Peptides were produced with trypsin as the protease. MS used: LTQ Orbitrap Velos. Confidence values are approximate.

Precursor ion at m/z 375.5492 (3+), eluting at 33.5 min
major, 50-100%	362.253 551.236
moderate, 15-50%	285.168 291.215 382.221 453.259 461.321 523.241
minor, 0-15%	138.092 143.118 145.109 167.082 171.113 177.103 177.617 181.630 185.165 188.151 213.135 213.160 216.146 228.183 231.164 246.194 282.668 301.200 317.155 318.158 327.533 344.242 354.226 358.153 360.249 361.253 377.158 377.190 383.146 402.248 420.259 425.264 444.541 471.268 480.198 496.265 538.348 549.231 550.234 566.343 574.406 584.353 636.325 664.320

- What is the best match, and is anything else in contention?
  [+144.1021]-AS[+79.9663]PALVAK[+144.1021]
Est. probability: 0.99

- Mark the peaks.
  m/z 143.118: internal-VA-CO
m/z 145.109: tag ion
m/z 171.113: internal-VA
m/z 181.630: y2++
m/z 185.165: internal-LV-CO
m/z 188.151: a1+
m/z 213.160: internal-LV
m/z 216.146: b1+
m/z 231.164: y3++
m/z 285.168: b2-H3PO4+
m/z 291.215: y1+
m/z 344.242: y2-H2O+
m/z 362.253: y2+
m/z 382.221: b3-H3PO4+
m/z 383.146: b2+
m/z 453.259: b4-H3PO4+
m/z 461.321: y3+
m/z 480.198: b3+
m/z 523.241: a4+
m/z 551.236: b4+
m/z 566.343: b5-H3PO4+
m/z 574.406: y4+
m/z 636.325: a5+
m/z 664.320: b5+

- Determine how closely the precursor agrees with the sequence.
  The error is +1.0 ppm relative to the theoretical m/z of 375.5488.

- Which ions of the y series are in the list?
  y1, y2, y3 and y4.

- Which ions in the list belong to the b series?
  b1, b2, b3, b4 and b5.

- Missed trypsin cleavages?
  No, none.